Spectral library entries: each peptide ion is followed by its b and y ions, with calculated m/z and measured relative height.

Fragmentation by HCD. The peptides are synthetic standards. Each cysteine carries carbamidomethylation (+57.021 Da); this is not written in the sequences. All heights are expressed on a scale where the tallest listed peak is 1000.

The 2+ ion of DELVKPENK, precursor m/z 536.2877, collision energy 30
m/z=147.1128 intensity=291 ann=y1
m/z=244.1292 intensity=71 ann=y4^2
m/z=245.0768 intensity=1000 ann=b2
m/z=261.1557 intensity=313 ann=y2
m/z=308.1767 intensity=53 ann=y5^2
m/z=357.7109 intensity=45 ann=y6^2
m/z=358.1609 intensity=734 ann=b3
m/z=414.2529 intensity=559 ann=y7^2
m/z=457.2293 intensity=188 ann=b4
m/z=478.7742 intensity=181 ann=y8^2
m/z=487.2511 intensity=709 ann=y4
m/z=615.3461 intensity=647 ann=y5
m/z=714.4145 intensity=533 ann=y6
m/z=811.4196 intensity=138 ann=b7
m/z=827.4985 intensity=302 ann=y7
m/z=925.4625 intensity=51 ann=b8

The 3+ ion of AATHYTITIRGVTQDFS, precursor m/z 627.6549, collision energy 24
m/z=106.0499 intensity=99 ann=y1
m/z=244.1292 intensity=8 ann=b3
m/z=253.1183 intensity=115 ann=y2
m/z=368.1452 intensity=6 ann=y3
m/z=379.6952 intensity=9 ann=b7^2
m/z=381.1881 intensity=22 ann=b4
m/z=544.2514 intensity=21 ann=b5
m/z=564.8116 intensity=48 ann=b10^2
m/z=593.3224 intensity=48 ann=b11^2
m/z=618.8328 intensity=103 ann=y11^2
m/z=642.8566 intensity=171 ann=b12^2
m/z=645.2991 intensity=24 ann=b6
m/z=693.3804 intensity=123 ann=b13^2
m/z=757.4097 intensity=105 ann=b14^2
m/z=758.3832 intensity=33 ann=b7
m/z=814.9232 intensity=1000 ann=b15^2
m/z=859.4308 intensity=10 ann=b8
m/z=888.4574 intensity=108 ann=b16^2

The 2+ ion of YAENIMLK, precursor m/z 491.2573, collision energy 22
m/z=147.1128 intensity=199 ann=y1
m/z=235.1077 intensity=562 ann=b2
m/z=260.1969 intensity=163 ann=y2
m/z=364.1503 intensity=58 ann=b3
m/z=391.2374 intensity=74 ann=y3
m/z=504.3214 intensity=29 ann=y4
m/z=618.3643 intensity=187 ann=y5
m/z=747.4069 intensity=1000 ann=y6
m/z=818.4440 intensity=560 ann=y7

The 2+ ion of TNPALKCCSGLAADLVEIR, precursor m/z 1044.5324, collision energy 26
m/z=175.1190 intensity=85 ann=y1
m/z=288.2030 intensity=62 ann=y2
m/z=384.1878 intensity=74 ann=b4
m/z=497.2718 intensity=80 ann=b5
m/z=629.3981 intensity=134 ann=y5
m/z=886.4993 intensity=68 ann=y8
m/z=936.9871 intensity=1000 ann=y17^2
m/z=957.4766 intensity=82 ann=b18^2
m/z=1056.6047 intensity=73 ann=y10
m/z=1303.6675 intensity=140 ann=y12
m/z=1463.6981 intensity=288 ann=y13
m/z=1591.7931 intensity=200 ann=y14
m/z=1671.8193 intensity=60 ann=b16
m/z=1704.8772 intensity=102 ann=y15

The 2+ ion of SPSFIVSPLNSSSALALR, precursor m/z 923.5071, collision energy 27
m/z=175.1190 intensity=82 ann=y1
m/z=185.0921 intensity=68 ann=b2
m/z=272.1241 intensity=44 ann=b3
m/z=288.2030 intensity=28 ann=y2
m/z=359.2401 intensity=43 ann=y3
m/z=419.1925 intensity=279 ann=b4
m/z=532.2766 intensity=443 ann=b5
m/z=564.8222 intensity=56 ann=y11^2
m/z=608.3383 intensity=47 ann=y12^2
m/z=631.3450 intensity=306 ann=b6
m/z=718.3770 intensity=150 ann=b7
m/z=804.4574 intensity=73 ann=y8
m/z=1042.5568 intensity=38 ann=b10
m/z=1128.6372 intensity=985 ann=y11
m/z=1215.6692 intensity=1000 ann=y12
m/z=1314.7375 intensity=738 ann=y13
m/z=1427.8217 intensity=227 ann=y14
m/z=1661.9221 intensity=52 ann=y16

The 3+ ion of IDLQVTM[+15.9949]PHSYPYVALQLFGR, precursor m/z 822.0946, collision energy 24
m/z=175.1190 intensity=17 ann=y1
m/z=229.1183 intensity=365 ann=b2
m/z=232.1404 intensity=61 ann=y2
m/z=310.6794 intensity=12 ann=y5^2
m/z=342.2024 intensity=187 ann=b3
m/z=367.2214 intensity=22 ann=y6^2
m/z=379.2088 intensity=101 ann=y3
m/z=402.7400 intensity=7 ann=y7^2
m/z=452.2742 intensity=9 ann=y8^2
m/z=470.2609 intensity=229 ann=b4
m/z=492.2929 intensity=134 ann=y4
m/z=526.2657 intensity=7 ann=b9^2
m/z=569.3293 intensity=198 ann=b5
m/z=569.7817 intensity=12 ann=b10^2
m/z=582.3322 intensity=156 ann=y10^2
m/z=620.3515 intensity=187 ann=y5
m/z=651.3134 intensity=30 ann=b11^2
m/z=663.8639 intensity=10 ann=y11^2
m/z=670.3770 intensity=28 ann=b6
m/z=699.8397 intensity=15 ann=b12^2
m/z=733.4355 intensity=158 ann=y6
m/z=775.9094 intensity=67 ann=y13^2
m/z=781.3714 intensity=49 ann=b13^2
m/z=804.4727 intensity=275 ann=y7
m/z=817.4124 intensity=93 ann=b7
m/z=824.4357 intensity=434 ann=y14^2
m/z=830.9056 intensity=53 ann=b14^2
m/z=866.4242 intensity=77 ann=b15^2
m/z=897.9534 intensity=144 ann=y15^2
m/z=903.5411 intensity=105 ann=y8
m/z=914.4652 intensity=6 ann=b8
m/z=922.9662 intensity=31 ann=b16^2
m/z=948.4773 intensity=1000 ann=y16^2
m/z=986.9955 intensity=19 ann=b17^2
m/z=998.0115 intensity=999 ann=y17^2
m/z=1043.5375 intensity=15 ann=b18^2
m/z=1062.0408 intensity=420 ann=y18^2
m/z=1066.6044 intensity=40 ann=y9
m/z=1118.5828 intensity=277 ann=y19^2
m/z=1138.5562 intensity=11 ann=b10
m/z=1145.5825 intensity=11 ann=b20^2
m/z=1163.6571 intensity=213 ann=y10
m/z=1176.0963 intensity=259 ann=y20^2
m/z=1301.6195 intensity=46 ann=b11
m/z=1326.7205 intensity=42 ann=y11
m/z=1413.7526 intensity=49 ann=y12
m/z=1550.8114 intensity=8 ann=y13
m/z=1561.7356 intensity=11 ann=b13
m/z=1647.8641 intensity=32 ann=y14
m/z=1660.8040 intensity=9 ann=b14
m/z=1731.8411 intensity=8 ann=b15

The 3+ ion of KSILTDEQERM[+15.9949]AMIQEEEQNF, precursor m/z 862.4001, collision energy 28
m/z=166.0863 intensity=353 ann=y1
m/z=216.1343 intensity=58 ann=b2
m/z=280.1292 intensity=451 ann=y2
m/z=329.2183 intensity=75 ann=b3
m/z=408.1878 intensity=106 ann=y3
m/z=442.3024 intensity=108 ann=b4
m/z=600.8146 intensity=52 ann=b10^2
m/z=658.3770 intensity=98 ann=b6
m/z=674.3323 intensity=77 ann=b11^2
m/z=709.8508 intensity=371 ann=b12^2
m/z=775.3711 intensity=1000 ann=b13^2
m/z=787.4196 intensity=48 ann=b7
m/z=831.9131 intensity=920 ann=b14^2
m/z=895.9424 intensity=734 ann=b15^2
m/z=960.4637 intensity=607 ann=b16^2
m/z=1024.9850 intensity=510 ann=b17^2
m/z=1089.5063 intensity=319 ann=b18^2
m/z=1153.5355 intensity=167 ann=b19^2

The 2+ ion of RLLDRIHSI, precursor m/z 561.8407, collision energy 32
m/z=110.0706 intensity=373 ann=imm H
m/z=132.1019 intensity=139 ann=y1
m/z=219.1339 intensity=170 ann=y2
m/z=356.1928 intensity=267 ann=y3
m/z=452.7774 intensity=436 ann=b7^2
m/z=496.2934 intensity=367 ann=b8^2
m/z=498.3035 intensity=1000 ann=b4
m/z=625.3780 intensity=892 ann=y5
m/z=853.4890 intensity=229 ann=y7
m/z=966.5731 intensity=321 ann=y8

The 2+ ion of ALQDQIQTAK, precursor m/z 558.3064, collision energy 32
m/z=147.1128 intensity=175 ann=y1
m/z=185.1284 intensity=453 ann=b2
m/z=218.1499 intensity=152 ann=y2
m/z=313.1870 intensity=114 ann=b3
m/z=319.1976 intensity=441 ann=y3
m/z=344.7030 intensity=12 ann=y6^2
m/z=428.2140 intensity=69 ann=b4
m/z=447.2562 intensity=445 ann=y4
m/z=466.2458 intensity=153 ann=y8^2
m/z=522.7878 intensity=66 ann=y9^2
m/z=556.2725 intensity=52 ann=b5
m/z=560.3402 intensity=315 ann=y5
m/z=669.3566 intensity=30 ann=b6
m/z=688.3988 intensity=275 ann=y6
m/z=803.4258 intensity=1000 ann=y7
m/z=898.4629 intensity=10 ann=b8
m/z=931.4843 intensity=772 ann=y8
m/z=1044.5684 intensity=17 ann=y9

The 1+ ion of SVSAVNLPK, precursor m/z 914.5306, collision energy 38
m/z=147.1128 intensity=155 ann=y1
m/z=187.1077 intensity=573 ann=b2
m/z=244.1656 intensity=1000 ann=y2
m/z=274.1397 intensity=385 ann=b3
m/z=345.1768 intensity=465 ann=b4
m/z=357.2496 intensity=153 ann=y3
m/z=444.2453 intensity=185 ann=b5
m/z=471.2926 intensity=70 ann=y4
m/z=558.2882 intensity=43 ann=b6
m/z=570.3610 intensity=26 ann=y5
m/z=671.3723 intensity=71 ann=b7

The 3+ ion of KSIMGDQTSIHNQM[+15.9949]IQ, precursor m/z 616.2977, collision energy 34
m/z=147.0764 intensity=1000 ann=y1
m/z=216.1343 intensity=39 ann=b2
m/z=260.1605 intensity=148 ann=y2
m/z=329.2183 intensity=49 ann=b3
m/z=431.2104 intensity=39 ann=b8^2
m/z=460.2588 intensity=97 ann=b4
m/z=517.2803 intensity=23 ann=b5
m/z=599.7979 intensity=92 ann=b11^2
m/z=608.2930 intensity=26 ann=y10^2
m/z=632.3073 intensity=119 ann=b6
m/z=656.8193 intensity=247 ann=b12^2
m/z=720.8486 intensity=481 ann=b13^2
m/z=760.3658 intensity=71 ann=b7
m/z=786.3563 intensity=71 ann=y6
m/z=794.3663 intensity=290 ann=b14^2
m/z=1061.5295 intensity=79 ann=b10
m/z=1198.5885 intensity=34 ann=b11
m/z=1312.6315 intensity=29 ann=b12

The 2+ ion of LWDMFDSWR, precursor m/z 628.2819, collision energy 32
m/z=175.1190 intensity=127 ann=y1
m/z=300.1707 intensity=163 ann=b2
m/z=361.1983 intensity=25 ann=y2
m/z=415.1976 intensity=182 ann=b3
m/z=448.2303 intensity=371 ann=y3
m/z=546.2381 intensity=21 ann=b4
m/z=571.7398 intensity=16 ann=y8^2
m/z=710.3256 intensity=212 ann=y5
m/z=841.3661 intensity=334 ann=y6
m/z=956.3931 intensity=1000 ann=y7
m/z=1142.4724 intensity=174 ann=y8

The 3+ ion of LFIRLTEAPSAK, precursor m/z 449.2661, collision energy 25
m/z=147.1128 intensity=24 ann=y1
m/z=201.6210 intensity=22 ann=y4^2
m/z=218.1499 intensity=13 ann=y2
m/z=237.1396 intensity=5 ann=y5^2
m/z=261.1598 intensity=83 ann=b2
m/z=265.6761 intensity=8 ann=b4^2
m/z=305.1819 intensity=10 ann=y3
m/z=322.2181 intensity=1 ann=b5^2
m/z=352.1847 intensity=1 ann=y7^2
m/z=372.7420 intensity=7 ann=b6^2
m/z=402.2347 intensity=80 ann=y4
m/z=437.2633 intensity=5 ann=b7^2
m/z=472.7818 intensity=4 ann=b8^2
m/z=473.2718 intensity=54 ann=y5
m/z=486.7773 intensity=49 ann=y9^2
m/z=521.3082 intensity=4 ann=b9^2
m/z=530.3449 intensity=10 ann=b4
m/z=543.3193 intensity=1000 ann=y10^2
m/z=602.3144 intensity=35 ann=y6
m/z=616.8535 intensity=790 ann=y11^2
m/z=643.4290 intensity=9 ann=b5
m/z=703.3621 intensity=12 ann=y7
m/z=744.4767 intensity=8 ann=b6
m/z=816.4462 intensity=9 ann=y8
m/z=873.5193 intensity=21 ann=b7
m/z=944.5564 intensity=11 ann=b8

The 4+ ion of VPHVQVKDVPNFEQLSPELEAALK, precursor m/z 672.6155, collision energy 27
m/z=147.1128 intensity=36 ann=y1
m/z=197.1284 intensity=29 ann=b2
m/z=217.1315 intensity=4 ann=b4^2
m/z=260.1969 intensity=22 ann=y2
m/z=322.7025 intensity=7 ann=y6^2
m/z=331.2340 intensity=20 ann=y3
m/z=334.1874 intensity=31 ann=b3
m/z=367.2135 intensity=3 ann=b10^3
m/z=394.7425 intensity=3 ann=b7^2
m/z=402.2711 intensity=54 ann=y4
m/z=405.2278 intensity=11 ann=b11^3
m/z=433.2558 intensity=30 ann=b4
m/z=435.7502 intensity=868 ann=y8^2
m/z=452.2560 intensity=21 ann=b8^2
m/z=454.2506 intensity=36 ann=b12^3
m/z=479.2662 intensity=149 ann=y9^2
m/z=497.2648 intensity=121 ann=b13^3
m/z=501.7902 intensity=78 ann=b9^2
m/z=531.3137 intensity=60 ann=y5
m/z=539.9510 intensity=46 ann=b14^3
m/z=550.3166 intensity=12 ann=b10^2
m/z=561.3143 intensity=30 ann=b5
m/z=577.6457 intensity=23 ann=b15^3
m/z=599.8375 intensity=12 ann=y11^2
m/z=606.6563 intensity=162 ann=b16^3
m/z=607.3380 intensity=265 ann=b11^2
m/z=644.3978 intensity=131 ann=y6
m/z=660.3828 intensity=45 ann=b6
m/z=664.3588 intensity=18 ann=y12^2
m/z=676.6931 intensity=3 ann=y18^3
m/z=680.8723 intensity=241 ann=b12^2
m/z=682.0215 intensity=4 ann=b18^3
m/z=737.8930 intensity=10 ann=y13^2
m/z=745.3936 intensity=263 ann=b13^2
m/z=762.7303 intensity=4 ann=b20^3
m/z=773.4404 intensity=86 ann=y7
m/z=786.4094 intensity=3 ann=b21^3
m/z=788.4777 intensity=5 ann=b7
m/z=809.4229 intensity=690 ann=b14^2
m/z=831.1112 intensity=3 ann=y22^3
m/z=843.4409 intensity=14 ann=y15^2
m/z=865.9648 intensity=229 ann=b15^2
m/z=870.4931 intensity=1000 ann=y8
m/z=892.9751 intensity=5 ann=y16^2
m/z=903.5047 intensity=18 ann=b8
m/z=909.4809 intensity=132 ann=b16^2
m/z=957.5251 intensity=245 ann=y9
m/z=1002.5731 intensity=41 ann=b9
m/z=1014.5360 intensity=4 ann=y18^2
m/z=1022.5286 intensity=11 ann=b18^2
m/z=1070.6093 intensity=66 ann=y10
m/z=1079.0706 intensity=2 ann=b19^2
m/z=1198.6677 intensity=22 ann=y11
m/z=1213.6688 intensity=3 ann=b11